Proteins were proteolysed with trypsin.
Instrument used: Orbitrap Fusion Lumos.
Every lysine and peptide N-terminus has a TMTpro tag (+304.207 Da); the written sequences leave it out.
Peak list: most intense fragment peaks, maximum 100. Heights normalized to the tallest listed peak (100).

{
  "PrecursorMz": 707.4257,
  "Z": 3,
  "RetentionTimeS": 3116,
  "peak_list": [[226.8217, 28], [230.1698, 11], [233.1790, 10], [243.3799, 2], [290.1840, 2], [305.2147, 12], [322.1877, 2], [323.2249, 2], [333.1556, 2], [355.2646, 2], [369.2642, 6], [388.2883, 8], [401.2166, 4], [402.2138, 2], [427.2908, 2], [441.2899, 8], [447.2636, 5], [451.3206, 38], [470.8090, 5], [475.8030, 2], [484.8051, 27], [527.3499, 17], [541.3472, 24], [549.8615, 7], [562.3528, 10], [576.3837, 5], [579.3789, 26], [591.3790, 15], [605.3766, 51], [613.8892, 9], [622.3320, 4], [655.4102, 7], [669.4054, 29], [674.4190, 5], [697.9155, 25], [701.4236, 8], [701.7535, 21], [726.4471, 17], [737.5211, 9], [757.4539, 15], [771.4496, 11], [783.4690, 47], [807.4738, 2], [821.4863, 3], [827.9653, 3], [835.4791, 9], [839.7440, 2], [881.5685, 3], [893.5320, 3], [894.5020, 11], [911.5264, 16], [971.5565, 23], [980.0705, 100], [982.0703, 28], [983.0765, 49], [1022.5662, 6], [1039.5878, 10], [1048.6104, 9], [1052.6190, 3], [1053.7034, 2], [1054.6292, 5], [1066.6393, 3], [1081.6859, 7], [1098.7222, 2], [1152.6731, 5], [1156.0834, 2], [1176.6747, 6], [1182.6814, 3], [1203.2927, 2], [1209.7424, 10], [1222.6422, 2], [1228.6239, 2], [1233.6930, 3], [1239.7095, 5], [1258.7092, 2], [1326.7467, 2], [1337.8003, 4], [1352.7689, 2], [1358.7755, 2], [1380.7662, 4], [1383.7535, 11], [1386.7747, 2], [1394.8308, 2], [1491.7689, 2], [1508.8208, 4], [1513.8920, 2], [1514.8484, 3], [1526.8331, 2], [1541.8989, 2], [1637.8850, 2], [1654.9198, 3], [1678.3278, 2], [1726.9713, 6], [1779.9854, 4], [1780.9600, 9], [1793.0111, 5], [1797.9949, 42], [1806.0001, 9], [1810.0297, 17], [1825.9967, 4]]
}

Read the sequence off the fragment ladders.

From precursor m/z 707.4257 and charge 3+, the neutral mass comes to 2119.255 Da.

Starting from water plus a proton (19.018), the y series reads from the C-terminus:
y1 451.3206: +432.3028 = K(+304.21)
y2 579.3789: +128.0583 = Q
y3 726.4471: +147.0682 = F
y4 783.4690: +57.0219 = G
y5 911.5264: +128.0574 = Q
y6 1039.5878: +128.0614 = Q
y7 1152.6731: +113.0853 = L/I
y8 1239.7095: +87.0364 = S
y9 1326.7467: +87.0372 = S
y10 1383.7535: +57.0068 = G
Subtract the last y ion from the whole peptide (MH+): 736.51 = K(+304.21) with the terminal +304.21

The b series is read from the N-terminus and starts from a proton (1.007):
b1 737.5211: +736.5138 = K(+304.21) with the terminal +304.21
b3 881.5685: +144.0474 = tentatively G + S, order unknown
b5 1081.6859: +200.1174 = tentatively L/I + S, or T + V, order unknown
b6 1209.7424: +128.0565 = Q
b7 1337.8003: +128.0579 = Q
b8 1394.8308: +57.0305 = G
b9 1541.8989: +147.0681 = F
Remainder from the last b ion to MH+ minus water: 560.35 = tentatively K(+304.21) + Q, order unknown

KGSSLQQGFQK matches; calculated mass 2119.257 Da. The steps do not tell L from I, so the letters chosen there are not shown by the ladders.

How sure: confident
Explained peaks:
451.3206  y1
579.3789  y2
726.4471  y3
783.4690  y4
911.5264  y5
1039.5878  y6
1152.6731  y7
1239.7095  y8
1326.7467  y9
1383.7535  y10
737.5211  b1
369.2642  b1(2+)
881.5685  b3
441.2899  b3(2+)
484.8051  b4(2+)
1081.6859  b5
541.3472  b5(2+)
1209.7424  b6
605.3766  b6(2+)
1337.8003  b7
669.4054  b7(2+)
1394.8308  b8
697.9155  b8(2+)
1541.8989  b9
771.4496  b9(2+)
835.4791  b10(2+)
562.3528  y2-NH3
894.5020  y5-NH3
1022.5662  y6-NH3
475.8030  b4-H2O(2+)
1513.8920  a9
701.4236  parent-H2O(3+)
701.7535  parent-NH3(3+)
333.1556  internal QGF
305.2147  intact tag